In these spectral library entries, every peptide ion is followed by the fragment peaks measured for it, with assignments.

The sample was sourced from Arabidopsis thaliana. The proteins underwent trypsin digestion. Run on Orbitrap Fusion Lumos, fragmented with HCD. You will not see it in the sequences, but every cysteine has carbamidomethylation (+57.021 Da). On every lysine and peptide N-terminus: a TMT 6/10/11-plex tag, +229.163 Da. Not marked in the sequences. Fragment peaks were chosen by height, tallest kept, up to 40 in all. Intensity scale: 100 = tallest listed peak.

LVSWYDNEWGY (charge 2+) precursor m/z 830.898
120.0810 (7)
132.0811 (7)
136.0759 (28) <imm. Y>
159.0920 (100) <imm. W>
170.0603 (14)
178.3100 (52)
182.0815 (8) <y1>
187.0871 (7)
200.0919 (8)
227.0820 (9)
230.1708 (23) <cleaved tag>
244.0935 (11) <internal NE>
244.1086 (8) <internal WG>
315.2604 (8) <a1>
328.1514 (20)
343.2557 (25) <b1>
376.2774 (13)
399.1895 (10)
408.1575 (14)
442.3246 (30) <b2>
459.3151 (9)
511.3465 (8) <b3-H2O>
529.3578 (31) <b3>
587.3811 (8)
618.8125 (7)
687.4443 (13) <a4>
689.3458 (7)
697.4262 (11) <b4-H2O>
715.4388 (35) <b4>
719.4000 (12)
731.3823 (14)
844.4667 (9)
878.5021 (19) <b5>
957.5528 (7)
993.5294 (49) <b6>
1065.6420 (9)
1090.5673 (7)
1107.5736 (26) <b7>
1208.6221 (15) <a8>
1236.6162 (42) <b8>
Confidence: 99%